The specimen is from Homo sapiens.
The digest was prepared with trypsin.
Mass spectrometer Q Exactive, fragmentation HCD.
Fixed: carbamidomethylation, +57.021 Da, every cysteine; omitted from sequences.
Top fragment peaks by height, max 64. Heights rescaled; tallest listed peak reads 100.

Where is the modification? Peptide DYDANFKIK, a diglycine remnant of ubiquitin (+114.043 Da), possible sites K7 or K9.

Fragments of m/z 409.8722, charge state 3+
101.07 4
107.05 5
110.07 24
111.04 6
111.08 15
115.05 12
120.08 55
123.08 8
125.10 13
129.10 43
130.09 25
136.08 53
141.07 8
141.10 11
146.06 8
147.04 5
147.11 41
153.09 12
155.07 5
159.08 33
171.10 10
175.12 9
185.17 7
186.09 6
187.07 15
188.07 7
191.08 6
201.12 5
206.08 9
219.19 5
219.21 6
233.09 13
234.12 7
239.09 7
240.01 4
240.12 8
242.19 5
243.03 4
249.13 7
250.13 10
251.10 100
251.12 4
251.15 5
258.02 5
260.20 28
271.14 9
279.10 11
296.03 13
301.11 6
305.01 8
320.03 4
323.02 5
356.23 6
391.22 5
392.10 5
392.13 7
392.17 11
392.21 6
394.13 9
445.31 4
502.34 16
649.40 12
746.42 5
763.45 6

K7 bears the modification, and the peptide is DYDANFK[GG]IK. On the basis of y1 at 147.11 and y2 at 260.20, the site that fits is K7, not K9.

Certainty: 0.99
Assigned peaks: 147.11 = y1; 260.20 = y2; 502.34 = y3; 649.40 = y4; 763.45 = y5; 279.10 = b2; 394.13 = b3; 129.10 = y1-H2O; 130.09 = y1-NH3; 242.19 = y2-H2O; 746.42 = y5-NH3; 251.10 = a2; 159.08 = internal DA-CO; 186.09 = internal AN; 187.07 = internal DA; 301.11 = internal DAN; 356.23 = internal K[GG]I; 120.08 = imm(F); 136.08 = imm(Y)